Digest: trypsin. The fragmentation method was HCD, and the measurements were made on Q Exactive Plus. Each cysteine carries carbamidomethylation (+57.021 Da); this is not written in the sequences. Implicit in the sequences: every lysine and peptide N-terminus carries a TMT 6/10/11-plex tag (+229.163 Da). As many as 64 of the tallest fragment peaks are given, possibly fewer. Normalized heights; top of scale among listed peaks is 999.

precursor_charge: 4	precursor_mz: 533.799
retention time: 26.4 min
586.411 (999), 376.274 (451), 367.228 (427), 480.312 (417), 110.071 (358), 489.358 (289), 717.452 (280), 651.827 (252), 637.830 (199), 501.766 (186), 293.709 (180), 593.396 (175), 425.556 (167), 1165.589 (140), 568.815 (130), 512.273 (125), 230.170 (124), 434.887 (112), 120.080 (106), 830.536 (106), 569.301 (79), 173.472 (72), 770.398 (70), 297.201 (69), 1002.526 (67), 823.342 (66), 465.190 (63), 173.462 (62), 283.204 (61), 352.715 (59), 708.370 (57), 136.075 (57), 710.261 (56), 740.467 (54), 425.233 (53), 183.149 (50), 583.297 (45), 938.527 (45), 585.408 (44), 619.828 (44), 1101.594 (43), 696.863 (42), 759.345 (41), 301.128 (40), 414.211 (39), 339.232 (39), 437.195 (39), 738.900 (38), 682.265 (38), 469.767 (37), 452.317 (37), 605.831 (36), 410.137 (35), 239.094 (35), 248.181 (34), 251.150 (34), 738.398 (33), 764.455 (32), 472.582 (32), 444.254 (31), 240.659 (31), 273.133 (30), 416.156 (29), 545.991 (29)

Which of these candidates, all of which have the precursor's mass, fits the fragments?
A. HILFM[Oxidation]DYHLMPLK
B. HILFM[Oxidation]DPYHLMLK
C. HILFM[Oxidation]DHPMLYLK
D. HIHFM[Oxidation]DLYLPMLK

A (HILFM[Oxidation]DYHLMPLK). Matched b and y ion counts: 23 for A, 13 for B, 13 for C and 12 for D.

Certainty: 99%
Marked peaks: 376.274 is y1; 489.358 is y2; 586.411 is y3; 293.709 is y3^2; 717.452 is y4; 830.536 is y5; 696.863 is y9^2; 770.398 is y10^2; 367.228 is b1; 480.312 is b2; 240.659 is b2^2; 593.396 is b3; 297.201 is b3^2; 740.467 is b4; 444.254 is b5^2; 1002.526 is b6; 501.766 is b6^2; 1165.589 is b7; 583.297 is b7^2; 651.827 is b8^2; 434.887 is b8^3; 708.370 is b9^2; 472.582 is b9^3; 738.398 is y10-CH4SO^2; 938.527 is b6-CH4SO; 1101.594 is b7-CH4SO; 339.232 is a1; 452.317 is a2; 251.150 is HL internal; 273.133 is YH-CO internal; 301.128 is YH internal; 410.137 is FM[Oxidation]D internal; 414.211 is YHL internal; 416.156 is DYH internal; 110.071 is immonium H; 120.080 is immonium F; 136.075 is immonium Y; 230.170 is tag ion; 738.900 is y10-CH4SO^2 iso1